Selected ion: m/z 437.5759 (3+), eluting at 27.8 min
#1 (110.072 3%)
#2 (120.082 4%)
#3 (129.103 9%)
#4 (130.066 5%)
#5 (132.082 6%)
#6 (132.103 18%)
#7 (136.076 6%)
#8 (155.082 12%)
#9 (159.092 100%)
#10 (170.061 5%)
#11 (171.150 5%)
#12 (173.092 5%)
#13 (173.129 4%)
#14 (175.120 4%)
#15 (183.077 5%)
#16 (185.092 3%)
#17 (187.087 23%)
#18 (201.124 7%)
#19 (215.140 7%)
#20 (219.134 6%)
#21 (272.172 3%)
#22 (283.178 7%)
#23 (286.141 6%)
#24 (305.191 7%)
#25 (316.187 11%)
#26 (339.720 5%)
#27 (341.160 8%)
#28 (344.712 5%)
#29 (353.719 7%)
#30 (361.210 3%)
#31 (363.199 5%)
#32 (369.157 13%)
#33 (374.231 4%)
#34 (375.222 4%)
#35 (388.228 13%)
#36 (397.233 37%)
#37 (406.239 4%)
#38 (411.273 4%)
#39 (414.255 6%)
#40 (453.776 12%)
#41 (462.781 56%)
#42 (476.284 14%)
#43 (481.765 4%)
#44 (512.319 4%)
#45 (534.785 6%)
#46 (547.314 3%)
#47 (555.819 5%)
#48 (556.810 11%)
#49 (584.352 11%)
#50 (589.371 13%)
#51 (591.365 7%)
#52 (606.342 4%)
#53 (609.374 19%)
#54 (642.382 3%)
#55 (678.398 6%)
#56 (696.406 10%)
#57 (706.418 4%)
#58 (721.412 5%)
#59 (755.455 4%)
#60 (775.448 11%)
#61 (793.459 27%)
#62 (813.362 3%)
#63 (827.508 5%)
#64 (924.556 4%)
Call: EAWPGKKPTPSL, confident
Elemental formula: C61H95N15O17 | Calculated mass: 1309.7030 Da | Precursor mass error: +2.2 ppm | Explained intensity: 50% | Cleavages seen: 7 of 11 | Taxon: Homo sapiens | Observed mass: 1309.706 Da | Order taken from the database: E1-A2, G5-K6, K7-T9
Peak labels:
mz,ion
132.103,y1
219.134,y2
316.187,y3
642.382,y6
827.508,y8
414.255,y8^2
924.556,y9
462.781,y9^2
555.819,y10^2
201.124,y2-H2O
453.776,y9-H2O^2
547.314,y10-NH3^2
183.077,b2-H2O
369.157,b3-H2O
173.092,a2
155.082,internal PG
185.092,internal PS
283.178,internal PGK
286.141,internal TPS
341.160,internal WPG
411.273,internal PGKK
609.374,internal PGKKPT
159.092,Imm-W

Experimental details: Biological source: Homo sapiens. The fragmentation method was HCD.